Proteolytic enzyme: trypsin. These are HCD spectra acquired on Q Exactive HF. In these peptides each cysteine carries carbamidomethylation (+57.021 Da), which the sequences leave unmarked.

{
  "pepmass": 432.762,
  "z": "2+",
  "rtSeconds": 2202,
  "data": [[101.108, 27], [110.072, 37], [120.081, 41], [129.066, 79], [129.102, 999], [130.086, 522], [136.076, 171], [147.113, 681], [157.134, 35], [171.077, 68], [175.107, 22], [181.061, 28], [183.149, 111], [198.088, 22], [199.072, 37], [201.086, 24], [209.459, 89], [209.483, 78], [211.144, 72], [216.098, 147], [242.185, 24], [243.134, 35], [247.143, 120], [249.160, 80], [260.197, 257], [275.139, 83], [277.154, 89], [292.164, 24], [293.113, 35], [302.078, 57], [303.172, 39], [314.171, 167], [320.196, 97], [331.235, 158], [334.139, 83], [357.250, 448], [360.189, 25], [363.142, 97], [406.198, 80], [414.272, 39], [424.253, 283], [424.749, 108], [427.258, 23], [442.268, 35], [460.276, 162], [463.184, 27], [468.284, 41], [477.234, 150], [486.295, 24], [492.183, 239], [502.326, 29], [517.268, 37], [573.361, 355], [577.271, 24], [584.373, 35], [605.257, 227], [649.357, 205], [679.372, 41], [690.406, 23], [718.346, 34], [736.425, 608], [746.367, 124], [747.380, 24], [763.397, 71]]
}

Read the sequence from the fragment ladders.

The precursor is at m/z 432.762, its charge is 2+, and its neutral mass is 863.509 Da.

y series, C-terminal end first, starting from the mass of water plus a proton (19.018):
y1 147.113: +128.095 = K
y2 260.197: +113.084 = L/I
y3 331.235: +71.038 = A
y4 460.276: +129.041 = E
y5 573.361: +113.085 = L/I
y6 736.425: +163.064 = Y
From the final y ion to the full peptide (MH+): 128.09 = K

Peptide match KYIEALK; calc. mass 863.512 Da. Caveat: nothing in these steps tells L from I.

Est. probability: 99%
Peaks accounted for: 101.108 a1, 129.102 y1-18, 130.086 y1-17, 136.076 imm Y, 147.113 y1, 201.086 int EA, 242.185 y2-18, 243.134 int IE, 249.160 int YI-28, 260.197 y2, 275.139 b2-17, 277.154 int YI, 292.164 b2, 303.172 b5(2+), 314.171 int IEA, 331.235 y3, 406.198 int YIE, 424.253 precursor-17(2+), 427.258 int IEAL, 442.268 y4-18, 460.276 y4, 477.234 int YIEA, 517.268 b4-17, 573.361 y5, 736.425 y6
Likely also present: TNYEPIK [z=2] - 216.098 b2, 357.250 y3, 486.295 y4, 605.257 b5, 649.357 y5, 718.346 b6, 763.397 y6